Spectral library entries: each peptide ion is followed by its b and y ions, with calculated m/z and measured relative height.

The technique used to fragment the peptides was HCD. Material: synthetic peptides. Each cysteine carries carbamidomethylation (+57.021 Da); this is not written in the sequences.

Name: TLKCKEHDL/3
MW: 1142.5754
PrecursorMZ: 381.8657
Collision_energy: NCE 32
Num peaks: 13
132.102 41 y1
215.139 18 b2
247.129 37 y2
384.188 72 y3
401.182 12 y6(2+)
449.234 13 b7(2+)
465.229 100 y7(2+)
506.748 13 b8(2+)
513.230 29 y4
521.771 31 y8(2+)
641.325 35 y5
801.356 100 y6
929.451 11 y7

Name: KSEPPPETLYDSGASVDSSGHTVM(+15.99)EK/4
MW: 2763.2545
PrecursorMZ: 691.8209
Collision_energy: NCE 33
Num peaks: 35
147.113 34 y1
216.134 8 b2
270.145 22 b5(2+)
276.155 15 y2
318.671 9 b6(2+)
345.177 32 b3
423.191 40 y3
433.716 24 b8(2+)
442.230 42 b4
490.258 18 b9(2+)
496.229 16 y9(2+)
522.259 47 y4
539.282 46 b5
553.743 18 y10(2+)
571.790 18 b10(2+)
603.277 30 y11(2+)
623.307 38 y5
629.304 13 b11(2+)
636.335 13 b6
646.793 61 y12(2+)
682.312 25 y13(2+)
710.822 54 y14(2+)
754.338 76 y15(2+)
760.366 20 y6
765.378 58 b7
811.852 73 y16(2+)
817.387 38 y7
866.425 100 b8
893.383 43 y17(2+)
904.419 21 y8
979.509 67 b9
991.451 39 y9
1106.478 62 y10
1205.547 26 y11
1292.579 31 y12

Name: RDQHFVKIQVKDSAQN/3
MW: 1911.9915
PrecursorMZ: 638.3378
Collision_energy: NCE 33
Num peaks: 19
133.061 100 y1
261.119 27 y2
269.130 20 b4(2+)
342.664 71 b5(2+)
392.198 34 b6(2+)
456.246 42 b7(2+)
512.788 35 b8(2+)
537.253 72 b4
576.817 27 b9(2+)
626.352 36 b10(2+)
684.321 37 b5
747.912 21 b12(2+)
761.379 19 y7
783.390 81 b6
826.947 37 b14(2+)
889.437 24 y8
890.976 39 b15(2+)
1002.521 24 y9
1130.616 18 y10

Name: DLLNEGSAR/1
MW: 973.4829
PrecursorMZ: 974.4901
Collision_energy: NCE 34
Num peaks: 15
175.119 41 y1
229.118 18 b2
246.156 7 y2
333.188 3 y3
342.202 14 b3
390.210 61 y4
456.245 9 b4
519.252 8 y5
585.288 10 b5
633.295 6 y6
642.309 2 b6
729.341 5 b7
746.379 6 y7
800.378 2 b8
859.463 100 y8

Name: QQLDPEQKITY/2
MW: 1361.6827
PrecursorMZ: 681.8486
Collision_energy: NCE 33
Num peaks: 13
182.081 78 y1
257.124 61 b2
283.129 100 y2
370.208 11 b3
439.735 36 y7(2+)
485.235 13 b4
524.308 43 y4
652.366 17 y5
839.389 19 b7
878.462 90 y7
993.489 16 y8
1080.568 10 b9
1106.573 9 y9

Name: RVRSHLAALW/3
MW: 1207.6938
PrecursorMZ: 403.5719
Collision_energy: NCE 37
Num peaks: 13
205.097 31 y1
250.159 1 b4(2+)
256.177 2 b2
318.181 2 y2
318.688 18 b5(2+)
375.230 37 b6(2+)
410.749 100 b7(2+)
446.267 57 b8(2+)
499.310 2 b4
502.809 3 b9(2+)
636.369 3 b5
820.490 3 b7
891.527 6 b8

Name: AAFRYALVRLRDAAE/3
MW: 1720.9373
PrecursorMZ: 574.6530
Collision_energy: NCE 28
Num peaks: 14
143.081 22 b2
148.060 100 y1
219.098 26 y2
340.679 7 b6(2+)
397.221 8 b7(2+)
465.262 6 y8(2+)
524.806 47 b9(2+)
557.322 17 y10(2+)
638.854 57 y11(2+)
674.347 34 y6
680.352 18 b6
716.905 5 y12(2+)
716.912 5 b12(2+)
793.436 17 b7

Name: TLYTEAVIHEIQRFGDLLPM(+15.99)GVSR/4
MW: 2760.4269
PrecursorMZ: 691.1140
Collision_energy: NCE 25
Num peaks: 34
175.119 1 y1
215.139 29 b2
331.668 36 y6(2+)
378.202 3 b3
388.210 1 y7(2+)
418.241 3 y4
479.250 1 b4
565.276 2 y5
608.293 1 b5
624.325 1 y16(3+)
625.320 1 b16(3+)
662.019 1 y17(3+)
662.329 21 y6
663.014 1 b17(3+)
682.361 2 y12(2+)
695.042 1 y18(3+)
700.709 1 b18(3+)
718.721 4 y19(3+)
746.390 1 y13(2+)
761.735 5 y20(3+)
775.413 1 y7
795.418 21 y21(3+)
802.932 1 y14(2+)
834.102 1 b22(3+)
849.772 100 y22(3+)
851.452 1 b14(2+)
867.454 2 y15(2+)
887.467 6 y23(3+)
935.983 3 y16(2+)
937.476 4 b16(2+)
992.525 2 y17(2+)
994.018 14 b17(2+)
1042.059 1 y18(2+)
1050.560 11 b18(2+)

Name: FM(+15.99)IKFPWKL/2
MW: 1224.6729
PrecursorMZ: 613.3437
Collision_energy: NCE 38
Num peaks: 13
132.102 13 y1
260.197 95 y2
295.111 100 b2
408.195 27 b3
446.276 10 y3
536.290 20 b4
543.329 55 y4
683.359 29 b5
690.397 19 y5
780.411 9 b6
818.492 19 y6
931.576 18 y7
966.491 7 b7

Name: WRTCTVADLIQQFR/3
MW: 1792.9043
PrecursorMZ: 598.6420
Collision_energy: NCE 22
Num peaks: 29
175.119 7 y1
289.656 7 y4(2+)
322.187 16 y2
343.188 1 b2
346.198 14 y5(2+)
353.160 4 b5(2+)
402.695 10 b6(2+)
402.740 8 y6(2+)
438.213 9 b7(2+)
450.246 25 y3
460.253 6 y7(2+)
495.727 25 b8(2+)
545.306 2 y9(2+)
552.269 51 b9(2+)
578.305 100 y4
604.266 1 b4
608.811 15 b10(2+)
672.840 5 b11(2+)
691.389 55 y5
705.314 10 b5
736.869 7 b12(2+)
804.382 12 b6
810.404 1 b13(2+)
875.419 11 b7
919.500 21 y7
990.446 26 b8
1089.605 1 y9
1103.530 32 b9
1216.614 7 b10